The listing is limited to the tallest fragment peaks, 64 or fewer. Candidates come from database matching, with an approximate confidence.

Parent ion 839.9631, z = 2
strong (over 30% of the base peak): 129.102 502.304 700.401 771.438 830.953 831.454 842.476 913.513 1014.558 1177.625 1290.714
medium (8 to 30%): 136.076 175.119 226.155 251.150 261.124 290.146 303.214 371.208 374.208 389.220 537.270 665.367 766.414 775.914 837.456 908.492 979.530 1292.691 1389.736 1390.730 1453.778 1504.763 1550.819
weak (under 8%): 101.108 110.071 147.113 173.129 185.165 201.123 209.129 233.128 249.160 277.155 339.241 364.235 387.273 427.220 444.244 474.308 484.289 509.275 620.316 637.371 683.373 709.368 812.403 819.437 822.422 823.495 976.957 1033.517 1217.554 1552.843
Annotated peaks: 101.108 = a1 | 136.076 = imm(Y) | 175.119 = y1 | 209.129 = b2-NH3 | 226.155 = b2 | 233.128 = int. PY-CO | 249.160 = int. YL-CO | 261.124 = int. PY | 277.155 = int. YL | 371.208 = b3-H2O | 374.208 = int. PYL | 387.273 = y3 | 389.220 = b3 | 427.220 = int. PSEI | 474.308 = a4 | 484.289 = b4-H2O | 502.304 = b4 | 537.270 = int. PYLY | 637.371 = a5 | 665.367 = b5 | 683.373 = y6-NH3 | 700.401 = y6 | 766.414 = b6 | 771.438 = y7 | 775.914 = y14²⁺ | 819.437 = b7-H2O | 830.953 = p-H2O²⁺ | 831.454 = p-NH3²⁺ | 837.456 = b7 | 842.476 = y8 | 908.492 = b8 | 913.513 = y9 | 979.530 = b9 | 1014.558 = y10 | 1177.625 = y11 | 1290.714 = y12 | 1453.778 = y13 | 1550.819 = y14
Peptide: KPYLYTAAAPSEIVR (0.99)
Modified residues: none; Elemental formula: C78H123N19O22; Calculated monoisotopic mass: 1677.9090 Da; Error: +1.6 ppm; Matched intensity: 82%; Bond coverage: 11 of 14; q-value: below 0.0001; Protein: Putative transricptional regulator (MMP1100, Q6LY91); Protein positions: 79-93; Neutral mass: 1677.912 Da

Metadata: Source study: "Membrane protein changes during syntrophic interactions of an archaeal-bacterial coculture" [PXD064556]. Organisms in this study: Nitratidesulfovibrio vulgaris str. Hildenborough and Methanococcus maripaludis S2. Cleavage enzyme: trypsin. Spectra were recorded on Orbitrap Exploris 480 using HCD fragmentation.